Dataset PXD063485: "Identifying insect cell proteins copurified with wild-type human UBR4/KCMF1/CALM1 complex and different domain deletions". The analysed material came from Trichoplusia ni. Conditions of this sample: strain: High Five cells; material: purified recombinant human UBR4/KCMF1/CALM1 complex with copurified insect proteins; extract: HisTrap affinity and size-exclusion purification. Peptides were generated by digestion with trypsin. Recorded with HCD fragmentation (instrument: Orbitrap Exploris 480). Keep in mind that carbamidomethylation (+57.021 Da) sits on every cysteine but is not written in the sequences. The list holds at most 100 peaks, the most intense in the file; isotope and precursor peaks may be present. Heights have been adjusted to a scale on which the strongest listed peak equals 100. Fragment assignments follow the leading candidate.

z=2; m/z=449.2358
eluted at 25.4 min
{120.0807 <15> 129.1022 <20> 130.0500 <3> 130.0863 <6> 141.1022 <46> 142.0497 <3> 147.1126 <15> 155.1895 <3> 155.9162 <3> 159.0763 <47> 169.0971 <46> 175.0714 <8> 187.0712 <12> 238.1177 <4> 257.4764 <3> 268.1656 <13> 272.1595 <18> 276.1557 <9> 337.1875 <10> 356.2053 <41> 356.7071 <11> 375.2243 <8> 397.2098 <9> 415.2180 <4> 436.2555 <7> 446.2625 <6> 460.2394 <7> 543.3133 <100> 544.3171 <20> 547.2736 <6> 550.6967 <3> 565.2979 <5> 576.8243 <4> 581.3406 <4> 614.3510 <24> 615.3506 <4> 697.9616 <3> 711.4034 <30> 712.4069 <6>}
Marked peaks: 543.31 [y(5)], 159.08 [a(2)], 141.10 [internal AP-CO], 169.10 [internal AP], 356.21 [y(7)++], 711.40 [y(7)], 614.35 [y(6)], 129.10 [y(1)-H2O], 544.32 [y(5) isotope], 272.16 [y(5)++], 147.11 [y(1)], 268.17 [internal PAV], 187.07 [b(2)], 356.71 [y(7)++ isotope], 337.19 [internal APAP], 276.16 [y(2)], 397.21 [internal PAVE], 375.22 [y(3)], 436.26 [internal PAPAV], 712.41 [y(7) isotope], 130.09 [y(1)-NH3], 446.26 [y(4)], 565.30 [internal PAPAVE], 615.35 [y(6) isotope]
Matches:
1. DAPAPAVEK - very high
Chemical formula: C39H64N10O14
Intensity explained: 88%
Backbone bonds with an ion: 7 of 8
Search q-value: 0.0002
Source protein: S phase cyclin A-associated protein in the endoplasmic reticulum (LOC113499727, A0A7E5W649)
Residues: 274-282
Species: Trichoplusia ni
Order not fixed by the main ion series: D1-A2